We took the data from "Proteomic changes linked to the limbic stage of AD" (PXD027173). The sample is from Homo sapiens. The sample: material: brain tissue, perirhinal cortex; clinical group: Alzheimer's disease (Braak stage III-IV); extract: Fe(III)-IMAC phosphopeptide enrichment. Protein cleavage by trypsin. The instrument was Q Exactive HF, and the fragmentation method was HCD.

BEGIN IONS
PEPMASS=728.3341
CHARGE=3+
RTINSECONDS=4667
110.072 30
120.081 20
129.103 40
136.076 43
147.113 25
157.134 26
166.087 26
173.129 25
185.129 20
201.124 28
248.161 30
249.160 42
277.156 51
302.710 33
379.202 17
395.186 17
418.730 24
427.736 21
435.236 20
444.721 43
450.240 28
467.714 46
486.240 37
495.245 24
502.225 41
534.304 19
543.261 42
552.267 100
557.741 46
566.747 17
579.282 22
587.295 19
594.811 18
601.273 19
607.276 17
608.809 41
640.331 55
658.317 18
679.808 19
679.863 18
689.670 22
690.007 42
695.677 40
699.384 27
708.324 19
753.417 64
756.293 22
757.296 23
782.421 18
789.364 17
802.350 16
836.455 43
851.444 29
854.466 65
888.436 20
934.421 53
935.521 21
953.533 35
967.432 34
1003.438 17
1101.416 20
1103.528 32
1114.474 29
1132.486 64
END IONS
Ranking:
#1 KPDAEVLTVES[Phospho]PEEEAMTK 99%
Calculated mass: 2181.9752 Da | Precursor mass error: +2.4 ppm | Explained intensity: 40% | Bonds covered: 12 of 18 | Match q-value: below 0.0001 | From protein: Protein AHNAK2 (AHNAK2, Q8IVF2) | Measured neutral mass: 2181.980 Da | Order not shown by the fragments: K1-V6, P12-E13
Annotated peaks:
ion	m/z
y1-H2O	129.103
y1	147.113
y2	248.161
y3	379.202
b8-H2O++	418.730
b8++	427.736
y4	450.240
y8++	467.714
y9-H3PO4++	502.225
y10-H3PO4++	566.747
y5	579.282
b6	640.331
precursor-H3PO4+++	695.677
y6	708.324
b7	753.417
b8-H2O	836.455
b8	854.466
y8	934.421
b9-H2O	935.521
b9	953.533
y9-H3PO4	1003.438
y9	1101.416
y10-H3PO4	1132.486